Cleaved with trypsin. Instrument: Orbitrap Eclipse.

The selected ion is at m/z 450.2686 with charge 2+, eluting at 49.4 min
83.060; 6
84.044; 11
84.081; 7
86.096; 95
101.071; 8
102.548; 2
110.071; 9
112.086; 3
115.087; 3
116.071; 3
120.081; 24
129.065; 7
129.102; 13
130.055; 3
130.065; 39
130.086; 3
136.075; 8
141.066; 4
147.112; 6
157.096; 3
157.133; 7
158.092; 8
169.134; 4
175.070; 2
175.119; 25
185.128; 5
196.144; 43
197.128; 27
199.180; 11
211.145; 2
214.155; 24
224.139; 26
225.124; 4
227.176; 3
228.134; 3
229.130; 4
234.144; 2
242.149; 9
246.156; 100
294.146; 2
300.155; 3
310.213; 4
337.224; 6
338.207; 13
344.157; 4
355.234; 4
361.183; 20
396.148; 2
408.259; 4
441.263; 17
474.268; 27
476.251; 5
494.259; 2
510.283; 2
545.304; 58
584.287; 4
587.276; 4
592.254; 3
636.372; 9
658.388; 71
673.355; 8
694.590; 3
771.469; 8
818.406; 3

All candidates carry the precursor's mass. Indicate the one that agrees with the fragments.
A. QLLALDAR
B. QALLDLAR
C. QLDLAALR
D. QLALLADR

A, sequence QLLALDAR.

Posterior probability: 0.99
Fragment annotation: 84.044 -> Imm-Q-NH3, 86.096 -> Imm-L/I, 101.071 -> a1, 112.086 -> Imm-R-NH3, 157.133 -> internal LA-CO, 158.092 -> y1-NH3, 175.119 -> y1, 185.128 -> internal LA, 199.180 -> internal LL-CO, 214.155 -> a2, 224.139 -> b2-H2O, 225.124 -> b2-NH3, 227.176 -> internal LL, 229.130 -> y2-NH3, 242.149 -> b2, 246.156 -> y2, 300.155 -> internal ALD, 337.224 -> b3-H2O, 338.207 -> b3-NH3, 344.157 -> y3-NH3, 355.234 -> b3, 361.183 -> y3, 408.259 -> b4-H2O, 441.263 -> prec-H2O++, 474.268 -> y4, 545.304 -> y5, 636.372 -> b6-H2O, 658.388 -> y6, 771.469 -> y7